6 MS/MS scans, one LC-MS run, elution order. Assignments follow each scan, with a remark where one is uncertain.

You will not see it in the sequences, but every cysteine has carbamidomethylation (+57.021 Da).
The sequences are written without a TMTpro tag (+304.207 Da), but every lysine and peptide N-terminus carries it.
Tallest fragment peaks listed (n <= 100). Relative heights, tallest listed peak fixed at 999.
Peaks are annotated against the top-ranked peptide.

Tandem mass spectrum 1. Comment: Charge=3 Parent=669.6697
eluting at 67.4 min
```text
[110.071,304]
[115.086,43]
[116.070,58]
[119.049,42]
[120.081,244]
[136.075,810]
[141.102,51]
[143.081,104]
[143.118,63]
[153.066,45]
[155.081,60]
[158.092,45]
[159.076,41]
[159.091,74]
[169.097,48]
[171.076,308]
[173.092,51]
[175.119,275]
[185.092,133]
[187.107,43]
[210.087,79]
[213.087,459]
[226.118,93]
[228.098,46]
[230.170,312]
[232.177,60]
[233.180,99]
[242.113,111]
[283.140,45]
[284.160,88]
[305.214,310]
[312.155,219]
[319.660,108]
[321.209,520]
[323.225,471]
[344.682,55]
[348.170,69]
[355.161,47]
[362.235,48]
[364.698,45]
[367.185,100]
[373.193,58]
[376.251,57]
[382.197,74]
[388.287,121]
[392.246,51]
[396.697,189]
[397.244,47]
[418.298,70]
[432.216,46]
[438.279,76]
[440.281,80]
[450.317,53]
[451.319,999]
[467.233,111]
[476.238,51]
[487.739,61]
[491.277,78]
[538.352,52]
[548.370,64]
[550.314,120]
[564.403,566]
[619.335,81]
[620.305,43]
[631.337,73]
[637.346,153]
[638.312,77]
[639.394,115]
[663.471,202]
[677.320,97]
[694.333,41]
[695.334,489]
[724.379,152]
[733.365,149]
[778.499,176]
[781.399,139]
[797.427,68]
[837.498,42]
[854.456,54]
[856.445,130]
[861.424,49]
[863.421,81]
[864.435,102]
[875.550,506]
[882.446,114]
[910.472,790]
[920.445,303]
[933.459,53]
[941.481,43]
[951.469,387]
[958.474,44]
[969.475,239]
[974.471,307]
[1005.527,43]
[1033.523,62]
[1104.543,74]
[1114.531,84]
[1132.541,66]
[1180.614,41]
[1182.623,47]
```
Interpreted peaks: 175.119 -> y1, 733.365 -> y7, 367.185 -> y7++, 861.424 -> y9, 974.471 -> y10, 487.739 -> y10++, 362.235 -> b1, 491.277 -> b2, 638.312 -> b3, 695.334 -> b4, 863.421 -> b6, 920.445 -> b7, 1033.523 -> b8, 158.092 -> y1-NH3, 797.427 -> y9-CH4SO, 910.472 -> y10-CH4SO, 620.305 -> b3-H2O, 631.337 -> b4-CH4SO, 677.320 -> b4-H2O, 856.445 -> b7-CH4SO, 1005.527 -> a8, 305.214 -> tag ion
Rank 1: GEM[Oxidation]GPAGIP[Oxidation]GAP[Oxidation]GLM[Oxidation]GAR
Confidence in the match: 0.40

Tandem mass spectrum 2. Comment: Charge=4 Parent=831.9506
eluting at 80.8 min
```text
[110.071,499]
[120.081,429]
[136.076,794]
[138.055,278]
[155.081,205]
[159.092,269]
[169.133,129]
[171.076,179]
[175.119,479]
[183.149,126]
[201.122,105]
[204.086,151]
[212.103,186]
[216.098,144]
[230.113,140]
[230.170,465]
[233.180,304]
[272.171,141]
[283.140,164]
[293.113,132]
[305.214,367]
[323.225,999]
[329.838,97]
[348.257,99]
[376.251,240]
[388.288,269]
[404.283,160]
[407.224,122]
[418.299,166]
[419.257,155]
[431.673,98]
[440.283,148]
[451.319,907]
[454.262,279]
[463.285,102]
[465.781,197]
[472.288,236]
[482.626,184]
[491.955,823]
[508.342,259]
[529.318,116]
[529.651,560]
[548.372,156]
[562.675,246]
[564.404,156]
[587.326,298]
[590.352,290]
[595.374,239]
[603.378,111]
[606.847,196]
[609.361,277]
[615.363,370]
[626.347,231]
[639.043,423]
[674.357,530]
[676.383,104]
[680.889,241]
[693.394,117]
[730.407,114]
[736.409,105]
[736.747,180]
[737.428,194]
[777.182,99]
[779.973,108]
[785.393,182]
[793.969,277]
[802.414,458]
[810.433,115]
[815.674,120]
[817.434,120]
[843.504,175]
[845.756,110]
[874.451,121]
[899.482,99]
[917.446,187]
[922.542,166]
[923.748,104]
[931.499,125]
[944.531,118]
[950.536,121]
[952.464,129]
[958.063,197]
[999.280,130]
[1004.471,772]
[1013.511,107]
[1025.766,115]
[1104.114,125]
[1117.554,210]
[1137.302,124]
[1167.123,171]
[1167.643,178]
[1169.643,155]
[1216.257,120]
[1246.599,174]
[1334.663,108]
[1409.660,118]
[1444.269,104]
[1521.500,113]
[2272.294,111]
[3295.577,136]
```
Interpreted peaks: 175.119 -> y1, 587.326 -> y7, 674.357 -> y8, 802.414 -> y9, 917.446 -> y10, 1004.471 -> y11, 1117.554 -> y12, 1246.599 -> y13, 1409.660 -> y14, 676.383 -> b3, 407.224 -> b4++, 680.889 -> b6++, 454.262 -> b6+++, 737.428 -> b7++, 491.955 -> b7+++, 793.969 -> b8++, 529.651 -> b8+++, 843.504 -> b9++, 562.675 -> b9+++, 922.542 -> b11++, 615.363 -> b11+++, 958.063 -> b12++, 639.043 -> b12+++, 693.394 -> b13+++, 1104.114 -> b14++, 736.409 -> b14+++, 785.393 -> y9-NH3, 201.122 -> int VT, 212.103 -> int TGA-H2O, 216.098 -> int QS, 230.113 -> int TGA, 293.113 -> int YE, 110.071 -> imm. H, 136.076 -> imm. Y, 305.214 -> tag ion, 736.747 -> b14+++ M+1
Rank 1: EEIHKDLLVTGAYEISDQSGGAGGLR via the M+1 peak
Confidence in the match: 0.99
PTMs: only the fixed ones
Intensity explained: 46%
Bond coverage: 16 of 25
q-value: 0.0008
Order taken from the database: E1-I3, K5-D6, T10-G11, G20-L25

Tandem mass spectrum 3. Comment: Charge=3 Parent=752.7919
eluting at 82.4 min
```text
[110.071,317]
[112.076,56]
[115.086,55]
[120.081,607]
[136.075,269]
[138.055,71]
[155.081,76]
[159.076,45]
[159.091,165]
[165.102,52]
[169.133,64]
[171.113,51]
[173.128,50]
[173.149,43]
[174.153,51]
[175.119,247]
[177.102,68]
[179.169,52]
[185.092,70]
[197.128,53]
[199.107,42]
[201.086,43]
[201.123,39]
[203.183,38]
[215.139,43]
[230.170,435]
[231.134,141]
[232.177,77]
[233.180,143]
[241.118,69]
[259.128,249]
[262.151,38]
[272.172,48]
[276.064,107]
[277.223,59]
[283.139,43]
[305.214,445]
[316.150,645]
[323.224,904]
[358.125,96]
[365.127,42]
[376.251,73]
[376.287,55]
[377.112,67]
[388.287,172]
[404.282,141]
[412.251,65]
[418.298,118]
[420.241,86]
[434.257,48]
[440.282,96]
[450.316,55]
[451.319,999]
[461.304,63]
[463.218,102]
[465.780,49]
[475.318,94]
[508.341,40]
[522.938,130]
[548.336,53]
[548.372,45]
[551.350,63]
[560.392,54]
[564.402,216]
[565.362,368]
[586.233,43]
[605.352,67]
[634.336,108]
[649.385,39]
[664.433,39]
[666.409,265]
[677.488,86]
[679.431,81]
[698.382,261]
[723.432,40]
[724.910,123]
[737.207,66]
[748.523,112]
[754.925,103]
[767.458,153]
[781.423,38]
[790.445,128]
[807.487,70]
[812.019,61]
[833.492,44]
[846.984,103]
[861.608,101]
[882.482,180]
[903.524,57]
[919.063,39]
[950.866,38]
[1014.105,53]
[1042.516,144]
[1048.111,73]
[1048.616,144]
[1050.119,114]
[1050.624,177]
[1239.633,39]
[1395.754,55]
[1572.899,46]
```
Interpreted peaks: 451.319 -> y1, 564.402 -> y2, 677.488 -> y3, 748.523 -> y4, 861.608 -> y5, 812.019 -> y9++, 919.063 -> y11++, 420.241 -> b1, 634.336 -> b3, 605.352 -> b5++, 1395.754 -> b7, 698.382 -> b7++, 754.925 -> b8++, 790.445 -> b9++, 846.984 -> b10++, 903.524 -> b11++, 305.214 -> tag ion
Rank 1: DVDE[Methyl]KADIALIK
Confidence in the match: 0.85
PTMs: methylation on E4
Intensity explained: 24%
Bond coverage: 8 of 11
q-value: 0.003
Order taken from the database: V2-D3, E4-K5, A6-D7

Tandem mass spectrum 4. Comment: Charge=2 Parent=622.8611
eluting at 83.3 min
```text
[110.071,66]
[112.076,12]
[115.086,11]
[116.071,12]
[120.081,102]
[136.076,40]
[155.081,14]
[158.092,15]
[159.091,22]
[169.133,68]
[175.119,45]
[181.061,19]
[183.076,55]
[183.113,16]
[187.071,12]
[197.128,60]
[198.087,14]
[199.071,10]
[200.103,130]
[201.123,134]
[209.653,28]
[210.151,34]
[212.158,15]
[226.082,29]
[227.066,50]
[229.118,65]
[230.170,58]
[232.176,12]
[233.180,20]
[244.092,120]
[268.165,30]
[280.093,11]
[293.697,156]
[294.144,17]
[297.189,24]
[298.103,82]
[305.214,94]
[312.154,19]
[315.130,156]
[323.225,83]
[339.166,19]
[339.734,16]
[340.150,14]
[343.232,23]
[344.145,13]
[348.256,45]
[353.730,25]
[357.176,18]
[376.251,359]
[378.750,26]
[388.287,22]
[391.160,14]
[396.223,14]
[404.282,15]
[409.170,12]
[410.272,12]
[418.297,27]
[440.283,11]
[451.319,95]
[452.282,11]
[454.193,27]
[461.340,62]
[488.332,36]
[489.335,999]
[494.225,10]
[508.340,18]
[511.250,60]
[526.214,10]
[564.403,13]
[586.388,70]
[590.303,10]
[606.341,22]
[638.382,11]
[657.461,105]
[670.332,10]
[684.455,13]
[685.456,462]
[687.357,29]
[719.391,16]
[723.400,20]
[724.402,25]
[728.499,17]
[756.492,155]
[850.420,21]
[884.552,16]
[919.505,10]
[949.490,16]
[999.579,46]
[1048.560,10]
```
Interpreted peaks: 376.251 -> b1, 489.335 -> b2, 586.388 -> b3, 685.456 -> b4, 756.492 -> b5, 884.552 -> b6, 999.579 -> b7, 229.118 -> y2-NH3, 344.145 -> y3-NH3, 348.256 -> a1, 461.340 -> a2, 657.461 -> a4, 728.499 -> a5, 169.133 -> int PV-CO, 197.128 -> int PV, 200.103 -> int AQ, 244.092 -> int QD, 268.165 -> int PVA, 315.130 -> int AQD, 357.176 -> int QDL, 396.223 -> int PVAQ, 511.250 -> int PVAQD, 305.214 -> tag ion
Rank 1: AIPVAQDLN
Confidence in the match: 0.99
PTMs: only the fixed ones
Intensity explained: 62%
Bond coverage: 7 of 8
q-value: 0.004
Order taken from the database: L8-N9

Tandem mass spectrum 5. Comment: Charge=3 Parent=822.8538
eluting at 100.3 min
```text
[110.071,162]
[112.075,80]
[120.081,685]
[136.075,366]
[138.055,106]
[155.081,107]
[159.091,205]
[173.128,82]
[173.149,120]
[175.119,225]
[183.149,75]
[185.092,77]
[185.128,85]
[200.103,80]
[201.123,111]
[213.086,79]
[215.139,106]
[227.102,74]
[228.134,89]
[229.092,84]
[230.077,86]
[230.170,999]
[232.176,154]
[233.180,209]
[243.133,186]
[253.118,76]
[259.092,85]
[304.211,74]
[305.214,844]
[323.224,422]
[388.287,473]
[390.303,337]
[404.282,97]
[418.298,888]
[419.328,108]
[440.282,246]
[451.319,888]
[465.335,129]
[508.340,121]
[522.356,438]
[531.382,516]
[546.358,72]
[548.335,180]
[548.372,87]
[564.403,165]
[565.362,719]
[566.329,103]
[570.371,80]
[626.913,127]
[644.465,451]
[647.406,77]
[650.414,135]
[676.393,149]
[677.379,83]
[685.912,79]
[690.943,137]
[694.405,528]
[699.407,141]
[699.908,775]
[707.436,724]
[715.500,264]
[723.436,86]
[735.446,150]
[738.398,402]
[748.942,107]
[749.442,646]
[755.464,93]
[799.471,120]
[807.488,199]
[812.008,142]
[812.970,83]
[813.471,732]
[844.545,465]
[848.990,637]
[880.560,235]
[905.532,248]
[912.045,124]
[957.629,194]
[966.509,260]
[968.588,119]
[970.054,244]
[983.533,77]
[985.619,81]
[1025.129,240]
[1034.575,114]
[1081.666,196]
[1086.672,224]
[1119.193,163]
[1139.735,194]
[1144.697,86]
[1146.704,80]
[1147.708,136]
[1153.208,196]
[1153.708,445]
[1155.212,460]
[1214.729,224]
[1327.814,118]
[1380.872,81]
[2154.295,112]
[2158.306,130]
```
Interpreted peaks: none
Rank 1: no peptide assigned

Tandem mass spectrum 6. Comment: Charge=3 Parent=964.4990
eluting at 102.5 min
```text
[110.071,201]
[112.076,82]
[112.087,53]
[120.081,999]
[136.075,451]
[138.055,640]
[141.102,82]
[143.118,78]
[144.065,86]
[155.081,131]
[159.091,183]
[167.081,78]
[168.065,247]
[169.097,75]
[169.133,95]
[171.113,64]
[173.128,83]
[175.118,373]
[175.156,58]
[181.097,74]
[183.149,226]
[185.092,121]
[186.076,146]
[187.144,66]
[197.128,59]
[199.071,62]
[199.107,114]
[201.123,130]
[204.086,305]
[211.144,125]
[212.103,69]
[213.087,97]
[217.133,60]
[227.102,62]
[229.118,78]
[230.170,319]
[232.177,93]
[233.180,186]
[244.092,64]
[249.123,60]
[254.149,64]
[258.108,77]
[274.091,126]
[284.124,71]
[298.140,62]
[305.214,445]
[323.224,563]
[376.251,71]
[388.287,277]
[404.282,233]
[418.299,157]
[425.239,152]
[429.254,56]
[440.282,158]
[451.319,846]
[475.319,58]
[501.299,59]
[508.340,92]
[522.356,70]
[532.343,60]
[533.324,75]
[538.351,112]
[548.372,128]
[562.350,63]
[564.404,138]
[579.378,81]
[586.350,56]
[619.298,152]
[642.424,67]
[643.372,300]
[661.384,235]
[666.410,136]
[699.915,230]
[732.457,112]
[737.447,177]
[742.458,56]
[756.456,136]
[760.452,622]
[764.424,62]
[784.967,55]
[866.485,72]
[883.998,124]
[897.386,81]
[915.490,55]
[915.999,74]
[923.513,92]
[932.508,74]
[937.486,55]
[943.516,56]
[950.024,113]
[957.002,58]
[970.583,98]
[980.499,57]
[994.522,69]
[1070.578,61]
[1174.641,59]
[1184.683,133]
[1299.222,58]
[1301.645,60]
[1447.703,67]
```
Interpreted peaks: 451.319 -> y1, 579.378 -> y2, 666.410 -> y3, 737.447 -> y4, 866.485 -> y5, 923.513 -> y6, 1070.578 -> y7, 1447.703 -> y10, 404.282 -> b1, 533.324 -> b2, 661.384 -> b3, 760.452 -> b4, 970.583 -> b6, 1184.683 -> b8, 562.350 -> y2-NH3, 425.239 -> y5-NH3++, 643.372 -> b3-H2O, 732.457 -> a4, 258.108 -> int GEA, 120.081 -> imm. F, 305.214 -> tag ion
Rank 1: VEQVPIVDIM[Oxidation]FN[Deamidated]DFGEASQK
Confidence in the match: 0.90
PTMs: oxidation on M10 and deamidation on N12
Intensity explained: 34%
Bond coverage: 14 of 19
Order taken from the database: P5-I6, V7-D8, I9-M10, F11-D13

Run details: In terms of species, the sample is from Homo sapiens. Proteolysis was carried out with trypsin. The fragmentation method was HCD, and the measurements were made on Orbitrap Exploris 480.